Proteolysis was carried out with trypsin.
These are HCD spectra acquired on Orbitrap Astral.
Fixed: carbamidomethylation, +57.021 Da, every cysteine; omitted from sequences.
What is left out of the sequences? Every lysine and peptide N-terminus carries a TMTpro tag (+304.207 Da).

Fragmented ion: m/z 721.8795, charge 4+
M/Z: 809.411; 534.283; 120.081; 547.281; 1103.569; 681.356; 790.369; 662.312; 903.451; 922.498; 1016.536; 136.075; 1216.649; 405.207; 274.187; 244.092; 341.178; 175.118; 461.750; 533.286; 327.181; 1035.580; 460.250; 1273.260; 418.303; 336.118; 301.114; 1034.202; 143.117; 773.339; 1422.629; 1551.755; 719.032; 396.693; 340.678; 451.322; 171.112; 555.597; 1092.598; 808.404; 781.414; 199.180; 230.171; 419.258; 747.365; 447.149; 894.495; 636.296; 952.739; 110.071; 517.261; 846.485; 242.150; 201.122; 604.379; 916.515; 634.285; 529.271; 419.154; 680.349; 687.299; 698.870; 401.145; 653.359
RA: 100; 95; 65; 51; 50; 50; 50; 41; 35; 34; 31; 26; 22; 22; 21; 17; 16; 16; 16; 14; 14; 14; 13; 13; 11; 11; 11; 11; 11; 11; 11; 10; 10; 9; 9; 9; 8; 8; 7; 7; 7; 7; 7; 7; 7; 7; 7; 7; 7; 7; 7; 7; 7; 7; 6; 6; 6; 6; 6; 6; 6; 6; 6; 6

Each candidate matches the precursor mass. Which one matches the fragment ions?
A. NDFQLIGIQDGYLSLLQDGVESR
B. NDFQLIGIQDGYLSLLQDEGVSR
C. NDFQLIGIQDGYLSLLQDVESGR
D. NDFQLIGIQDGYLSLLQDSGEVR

Choice D, NDFQLIGIQDGYLSLLQDSGEVR. In terms of matched b and y ions, the counts are 16 for A, 16 for B, 16 for C and 18 for D.

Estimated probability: 0.99
Matched peaks:
m/z 175.118: y(1)+
m/z 274.187: y(2)+
m/z 460.250: y(4)+
m/z 547.281: y(5)+
m/z 662.312: y(6)+
m/z 790.369: y(7)+
m/z 903.451: y(8)+
m/z 1016.536: y(9)+
m/z 1103.569: y(10)+
m/z 1216.649: y(11)+
m/z 1551.755: y(14)+
m/z 419.258: b(1)+
m/z 534.283: b(2)+
m/z 681.356: b(3)+
m/z 809.411: b(4)+
m/z 922.498: b(5)+
m/z 1035.580: b(6)+
m/z 1092.598: b(7)+
m/z 529.271: y(5)-H2O+
m/z 773.339: y(7)-NH3+
m/z 517.261: b(2)-NH3+
m/z 653.359: a(3)+
m/z 781.414: a(4)+
m/z 894.495: a(5)+
m/z 143.117: IG-CO internal
m/z 171.112: IG internal
m/z 201.122: LS internal
m/z 242.150: QL internal
m/z 244.092: QD internal
m/z 301.114: QDG internal
m/z 336.118: DGY internal
m/z 120.081: immonium F
m/z 136.075: immonium Y